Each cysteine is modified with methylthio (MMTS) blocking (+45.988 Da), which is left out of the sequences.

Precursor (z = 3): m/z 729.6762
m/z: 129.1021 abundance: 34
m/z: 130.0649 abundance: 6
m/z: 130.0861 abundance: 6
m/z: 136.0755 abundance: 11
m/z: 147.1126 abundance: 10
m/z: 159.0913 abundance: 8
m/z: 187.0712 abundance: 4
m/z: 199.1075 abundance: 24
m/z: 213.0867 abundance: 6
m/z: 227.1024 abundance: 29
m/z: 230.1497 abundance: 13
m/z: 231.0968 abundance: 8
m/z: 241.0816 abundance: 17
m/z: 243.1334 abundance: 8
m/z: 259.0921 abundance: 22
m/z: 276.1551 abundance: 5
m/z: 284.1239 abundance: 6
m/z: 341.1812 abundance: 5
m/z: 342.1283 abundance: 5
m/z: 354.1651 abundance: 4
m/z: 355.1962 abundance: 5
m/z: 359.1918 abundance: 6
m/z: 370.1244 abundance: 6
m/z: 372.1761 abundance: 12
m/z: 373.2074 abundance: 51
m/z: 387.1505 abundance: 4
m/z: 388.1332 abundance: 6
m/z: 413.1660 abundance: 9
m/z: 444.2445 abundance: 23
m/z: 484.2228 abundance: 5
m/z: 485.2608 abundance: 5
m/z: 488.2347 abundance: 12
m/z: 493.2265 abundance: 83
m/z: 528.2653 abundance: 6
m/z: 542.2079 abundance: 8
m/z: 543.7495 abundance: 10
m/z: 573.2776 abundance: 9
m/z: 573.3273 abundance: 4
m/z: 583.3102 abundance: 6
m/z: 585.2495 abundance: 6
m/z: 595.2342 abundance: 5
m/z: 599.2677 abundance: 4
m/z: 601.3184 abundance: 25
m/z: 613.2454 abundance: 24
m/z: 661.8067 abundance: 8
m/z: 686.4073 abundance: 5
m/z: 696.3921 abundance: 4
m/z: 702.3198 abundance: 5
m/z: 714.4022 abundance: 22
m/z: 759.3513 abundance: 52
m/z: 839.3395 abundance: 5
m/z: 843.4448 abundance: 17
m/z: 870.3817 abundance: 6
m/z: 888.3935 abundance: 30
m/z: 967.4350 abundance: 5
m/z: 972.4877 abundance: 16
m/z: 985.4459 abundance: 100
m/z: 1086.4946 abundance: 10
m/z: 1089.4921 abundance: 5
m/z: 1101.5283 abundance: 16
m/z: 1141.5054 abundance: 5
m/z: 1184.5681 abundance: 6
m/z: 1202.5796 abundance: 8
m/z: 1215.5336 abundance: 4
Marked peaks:
mz,ion
129.1021,y1-H2O
130.0861,y1-NH3
147.1126,y1
187.0712,internal EG
199.1075,internal TP
213.0867,internal ET-H2O
227.1024,internal PE
230.1497,b2
231.0968,internal ET
241.0816,internal EE-H2O
243.1334,internal EI
259.0921,internal EE
276.1551,y2
284.1239,internal PEG
341.1812,b3-H2O
354.1651,internal EEI-H2O
355.1962,y3-H2O
359.1918,b3
370.1244,internal EEE-H2O
372.1761,internal EEI
373.2074,y3
387.1505,internal GEEA
388.1332,internal EEE
413.1660,internal PEGE
444.2445,y4
484.2228,y9-H2O++
485.2608,internal EEII
488.2347,b4
493.2265,y9++
542.2079,internal PEGEE
543.7495,y10++
573.3273,a5
583.3102,b5-H2O
599.2677,y11-H2O++
601.3184,b5
613.2454,internal PEGEEA
686.4073,a6
696.3921,b6-H2O
714.4022,b6
759.3513,y7
843.4448,b7
870.3817,y8-H2O
888.3935,y8
967.4350,y9-H2O
972.4877,b8
985.4459,y9
1086.4946,y10
1101.5283,b9
1184.5681,b10-H2O
1202.5796,b10
1215.5336,y11
Suggested sequence: TKEEIIEEETPEGEEAPEK (firm, 99%)
Modified residues: none
Intensity explained: 90%
Bond coverage: 15 of 18
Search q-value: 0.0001
Observed mass: 2186.007 Da
Order not fixed by the main ion series: T1-K2, G13-E15

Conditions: Organism(s): Marchantia polymorpha. The digest was prepared with trypsin. These are HCD spectra acquired on Orbitrap Exploris 480.